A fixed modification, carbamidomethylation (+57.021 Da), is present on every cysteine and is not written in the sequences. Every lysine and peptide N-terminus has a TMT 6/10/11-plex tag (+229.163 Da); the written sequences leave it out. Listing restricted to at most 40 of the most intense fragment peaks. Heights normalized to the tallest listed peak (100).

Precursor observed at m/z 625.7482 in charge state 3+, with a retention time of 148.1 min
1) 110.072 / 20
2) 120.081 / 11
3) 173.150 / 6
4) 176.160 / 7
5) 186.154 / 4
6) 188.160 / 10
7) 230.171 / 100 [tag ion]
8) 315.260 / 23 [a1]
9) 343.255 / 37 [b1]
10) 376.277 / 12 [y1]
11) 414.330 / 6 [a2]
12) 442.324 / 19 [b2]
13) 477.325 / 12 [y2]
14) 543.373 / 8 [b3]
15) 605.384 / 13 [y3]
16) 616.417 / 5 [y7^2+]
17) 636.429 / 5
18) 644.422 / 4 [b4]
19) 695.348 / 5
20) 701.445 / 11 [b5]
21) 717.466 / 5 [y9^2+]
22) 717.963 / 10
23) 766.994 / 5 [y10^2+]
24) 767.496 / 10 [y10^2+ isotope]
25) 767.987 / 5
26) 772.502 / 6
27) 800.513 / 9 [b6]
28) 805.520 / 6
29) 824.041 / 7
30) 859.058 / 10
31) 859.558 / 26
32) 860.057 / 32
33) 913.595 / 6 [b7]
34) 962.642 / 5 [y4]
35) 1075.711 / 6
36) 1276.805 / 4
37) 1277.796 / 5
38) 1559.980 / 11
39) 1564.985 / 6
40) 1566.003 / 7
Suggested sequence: LVTTGVLKQTK, probability 99%
Chemical formula: C77[13C]12H158N17[15N]3O22; Calculated monoisotopic mass: 1874.2173 Da; Share of listed intensity explained: 58%; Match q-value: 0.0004; Precursor neutral mass: 1874.223 Da

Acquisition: Taxon: Mus musculus. Sample details: strain: C3H/10T1/2; material: cell lysate; extract: 4xS1m aptamer RNA pulldown, RNase A eluate. Proteolytic enzyme: trypsin. Instrument used: LTQ Orbitrap Elite. Fragmentation used: HCD.